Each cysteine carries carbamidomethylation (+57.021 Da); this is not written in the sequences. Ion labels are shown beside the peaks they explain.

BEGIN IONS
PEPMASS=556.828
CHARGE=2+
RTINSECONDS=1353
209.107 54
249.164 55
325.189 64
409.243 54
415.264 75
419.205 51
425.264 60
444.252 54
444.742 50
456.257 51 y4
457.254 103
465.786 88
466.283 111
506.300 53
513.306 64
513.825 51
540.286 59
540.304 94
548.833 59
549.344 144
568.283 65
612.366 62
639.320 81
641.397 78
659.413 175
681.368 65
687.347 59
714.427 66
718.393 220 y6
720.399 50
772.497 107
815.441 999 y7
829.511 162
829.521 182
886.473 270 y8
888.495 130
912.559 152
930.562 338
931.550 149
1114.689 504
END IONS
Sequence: LLAPYVHATK (90%)
Elemental formula: C53H85N13O13; Calculated mass: 1111.6390 Da; Cleavages seen: 4 of 9; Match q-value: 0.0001; Source protein: 7-cyano-7-deazaguanine synthase (queC, Q57AT2)

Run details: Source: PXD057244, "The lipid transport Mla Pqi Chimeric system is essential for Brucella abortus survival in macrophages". In terms of species, the sample is from Brucella abortus. Sample details: material: cell lysate; extract: Strep-tag affinity pull-down of MpcA (MagStrep XT beads). Digestion enzyme: trypsin. The mass spectrometer was timsTOF Pro.